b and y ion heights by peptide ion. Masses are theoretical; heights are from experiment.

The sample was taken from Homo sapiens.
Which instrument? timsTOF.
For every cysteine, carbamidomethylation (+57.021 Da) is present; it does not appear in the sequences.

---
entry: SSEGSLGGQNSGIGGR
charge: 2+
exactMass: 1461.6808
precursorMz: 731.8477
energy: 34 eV
MZ: [902.444,459.267,788.401,618.273,561.251,448.167,289.162,803.353,675.294,546.299,361.135,845.422,402.246,1004.428,1231.555,660.342,1061.449,1174.533,1015.528,1288.624,1159.581,1102.560,917.396]
rel: [100.0,53.1,48.3,47.3,46.6,44.5,40.1,38.4,36.6,33.9,33.6,30.8,30.1,29.1,27.4,27.1,26.4,23.6,22.6,16.4,15.8,14.7,10.6]
ion: ["y10+","y5+","y8+","b7+","b6+","b5+","y3+","b9+","b8+","y6+","b4+","y9+","y4+","b11+","b14+","y7+","b12+","b13+","y11+","y14+","y13+","y12+","b10+"]

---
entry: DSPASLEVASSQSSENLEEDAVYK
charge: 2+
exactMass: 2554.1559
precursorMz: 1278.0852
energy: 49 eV
MZ: [700.315,595.309,724.351,1685.750,1296.595,1383.627,870.420,799.383,1209.563,853.394,571.272,480.282,1080.521,1259.575,1511.686,957.452]
rel: [100.0,95.2,83.1,79.8,68.6,68.6,63.7,53.2,49.2,47.6,46.8,45.2,45.2,34.7,33.9,25.0]
ion: ["b7+","y5+","y6+","y15+","y11+","y12+","b9+","b8+","y10+","y7+","b6+","y4+","y9+","b13+","y13+","b10+"]

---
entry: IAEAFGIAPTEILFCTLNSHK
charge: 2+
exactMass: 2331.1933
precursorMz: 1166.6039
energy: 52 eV
MZ: [385.208,702.382,1326.730,589.298,1006.477,314.171,485.247,773.419,699.378,532.277,1232.646,1213.646,1559.789,371.204,1630.826,1633.829]
rel: [100.0,64.8,57.0,52.8,52.1,51.4,51.4,47.2,43.7,38.7,38.0,35.2,30.3,28.2,26.0,21.1]
ion: ["b4+","b7+","b13+","b6+","y8+","b3+","y4+","b8+","y6+","b5+","y10+","b12+","y13+","y3+","y14+","b15+"]

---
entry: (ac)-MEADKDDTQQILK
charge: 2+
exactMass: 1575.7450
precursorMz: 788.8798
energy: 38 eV
MZ: [303.101,260.197,629.398,1203.622,501.340,1204.479,845.473,1088.595,732.287,960.500,373.281,1076.420,489.165,847.314,730.446,1274.659,948.362,374.138,1317.563,1430.647,1403.701]
rel: [100.0,80.7,78.0,74.7,68.7,67.3,56.0,47.3,44.7,43.3,37.3,37.3,34.7,33.3,32.0,29.3,28.7,23.3,22.7,22.0,16.7]
ion: ["b2+","y2+","y5+","y10+","y4+","b10+","y7+","y9+","b6+","y8+","y3+","b9+","b4+","b7+","y6+","y11+","b8+","b3+","b11+","b12+","y12+"]

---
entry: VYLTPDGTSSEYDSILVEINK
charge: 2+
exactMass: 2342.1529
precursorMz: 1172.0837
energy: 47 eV
MZ: [602.351,376.223,934.452,477.271,1654.817,828.519,503.282]
rel: [100.0,90.7,65.1,62.8,55.8,45.3,44.2]
ion: ["y5+","b3+","b9+","b4+","y15+","y7+","y4+"]

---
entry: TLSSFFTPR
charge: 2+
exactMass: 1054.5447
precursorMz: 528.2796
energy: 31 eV
MZ: [841.420,754.388,272.172,520.288,954.504,667.356,389.203,373.219,302.171,784.388,215.139]
rel: [100.0,49.8,34.2,32.0,28.7,27.3,20.0,18.0,17.1,15.8,12.9]
ion: ["y7+","y6+","y2+","y4+","y8+","y5+","b4+","y3+","b3+","b7+","b2+"]

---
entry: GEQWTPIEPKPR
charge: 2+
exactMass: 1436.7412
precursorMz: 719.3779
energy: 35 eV
MZ: [836.499,315.130,497.319,626.362,501.209,739.446,1123.626,602.257,941.436,699.310,937.547,1251.684]
rel: [100.0,74.0,38.1,33.2,26.6,23.9,23.6,16.0,15.1,13.9,10.9,8.8]
ion: ["y7+","b3+","y4+","y5+","b4+","y6+","y9+","b5+","b8+","b6+","y8+","y10+"]

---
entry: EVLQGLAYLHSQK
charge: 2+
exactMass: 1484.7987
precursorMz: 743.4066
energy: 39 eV
MZ: [229.118,612.346,1016.552,775.410,362.203,987.551,1257.695,527.282,959.531,470.261,342.202,1211.642,711.404,640.366,846.447,499.262,1144.611,874.467]
rel: [100.0,93.8,83.9,73.4,69.8,58.0,57.4,55.6,46.3,45.1,42.6,42.6,40.1,38.3,32.1,31.5,20.4,17.9]
ion: ["b2+","y5+","y9+","y6+","y3+","b9+","y11+","b5+","y8+","b4+","b3+","b11+","b7+","b6+","y7+","y4+","y10+","b8+"]

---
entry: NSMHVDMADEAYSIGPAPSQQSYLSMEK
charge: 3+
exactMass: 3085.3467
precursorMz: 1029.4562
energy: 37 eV
MZ: [733.353,761.864,895.380,407.196,649.308,1368.646,601.234,494.228,811.335,782.824,861.922,770.375,1621.662,565.716,943.454,726.282,1297.070,684.277,857.407,1158.997,1201.461,1130.424,607.312,1465.699,682.766,1522.721,1001.382,1297.609,1451.557,1113.525,1240.528,815.317,569.250]
rel: [100.0,95.4,89.7,78.9,67.0,64.5,59.3,53.1,52.6,50.0,49.0,47.4,45.4,43.3,40.7,40.2,38.7,37.6,37.1,33.5,32.0,29.9,27.8,27.8,24.7,24.2,23.7,22.7,22.7,22.2,21.7,19.1,18.0]
ion: ["y13++","y14++","b17++","y3+","y11++","y12+","b11++","y4+","b15++","b14++","y16++","y6+","b15+","b10++","y17++","b13++","b24++","b6+","y7+","b22++","b11+","b10+","y5+","y13+","b12++","y14+","b9+","y11+","b13+","y9+","b23++","b7+","b5+"]